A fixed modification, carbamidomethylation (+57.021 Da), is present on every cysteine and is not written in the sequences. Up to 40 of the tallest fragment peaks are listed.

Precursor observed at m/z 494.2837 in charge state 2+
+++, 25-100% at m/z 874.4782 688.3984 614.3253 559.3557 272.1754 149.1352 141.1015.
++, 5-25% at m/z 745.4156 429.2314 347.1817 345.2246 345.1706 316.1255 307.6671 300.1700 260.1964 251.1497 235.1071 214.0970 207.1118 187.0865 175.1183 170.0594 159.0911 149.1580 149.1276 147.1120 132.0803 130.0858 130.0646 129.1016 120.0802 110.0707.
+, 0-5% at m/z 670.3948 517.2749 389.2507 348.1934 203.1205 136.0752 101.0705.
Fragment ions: 175.1183 (y1 +R), 389.2507 (y3 +TL), 559.3557 (y5 +GL), 688.3984 (y6 +E), 874.4782 (y7 +W), 300.1700 (b2 +IW), 429.2314 (y7-NH3^2), 272.1754 (a2), 159.0911 (W immonium)
First choice: IWEGLTLR, confident
Theoretical neutral mass: 986.5549 Da | Precursor mass error: -2.1 ppm | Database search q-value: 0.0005 | Protein's organism: Homo sapiens

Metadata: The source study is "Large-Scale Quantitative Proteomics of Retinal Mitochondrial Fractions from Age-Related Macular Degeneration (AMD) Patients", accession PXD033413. The sample was sourced from Homo sapiens. Recorded for this sample: material: retinal pigment epithelium, organelle-enriched fraction; clinical group: no AMD (Minnesota Grading System stage 1). Proteolysis: trypsin. Acquisition was done on Orbitrap Fusion Lumos.